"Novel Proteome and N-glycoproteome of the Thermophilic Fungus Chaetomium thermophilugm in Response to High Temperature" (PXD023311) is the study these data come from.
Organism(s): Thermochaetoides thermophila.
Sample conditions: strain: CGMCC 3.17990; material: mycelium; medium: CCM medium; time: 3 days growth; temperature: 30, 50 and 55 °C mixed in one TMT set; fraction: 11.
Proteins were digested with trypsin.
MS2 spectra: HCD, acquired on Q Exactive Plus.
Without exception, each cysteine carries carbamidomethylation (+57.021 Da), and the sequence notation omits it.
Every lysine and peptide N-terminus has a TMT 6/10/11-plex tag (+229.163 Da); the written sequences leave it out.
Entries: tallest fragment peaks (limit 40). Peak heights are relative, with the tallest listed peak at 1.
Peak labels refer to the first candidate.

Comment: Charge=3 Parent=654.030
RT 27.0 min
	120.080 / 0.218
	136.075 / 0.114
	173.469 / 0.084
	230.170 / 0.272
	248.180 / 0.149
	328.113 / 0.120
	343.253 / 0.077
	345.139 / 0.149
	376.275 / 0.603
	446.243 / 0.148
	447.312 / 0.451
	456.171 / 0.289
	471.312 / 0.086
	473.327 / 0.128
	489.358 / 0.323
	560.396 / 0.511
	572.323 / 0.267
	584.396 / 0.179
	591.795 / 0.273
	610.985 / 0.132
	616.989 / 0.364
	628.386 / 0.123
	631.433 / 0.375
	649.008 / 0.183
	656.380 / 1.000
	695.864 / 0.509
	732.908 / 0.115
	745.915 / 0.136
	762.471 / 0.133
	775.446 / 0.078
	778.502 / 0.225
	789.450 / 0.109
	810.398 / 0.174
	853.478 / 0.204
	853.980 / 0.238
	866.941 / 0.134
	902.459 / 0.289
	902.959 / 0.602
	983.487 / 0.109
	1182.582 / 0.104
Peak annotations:
376.275 → y1
489.358 → y2
560.396 → y3
631.433 → y4
778.502 → y5
446.243 → b2
656.380 → b4
983.487 → b7
1182.582 → b9
628.386 → a4
328.113 → internal PDD
456.171 → internal PDDQ
120.080 → immonium F
230.170 → cleaved tag
Match: TDPLPDDQAFAAIK
Match probability: 99%
Other contenders: none found
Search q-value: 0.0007; From protein: NADP-dependent oxidoreductase domain-containing protein (CTHT_0067010, G0SGN7); Organism: Chaetomium thermophilum; Precursor neutral mass: 1959.068 Da; Residues whose order the peaks leave open: T1-D2, P3-L4, P5-D7, Q8-A9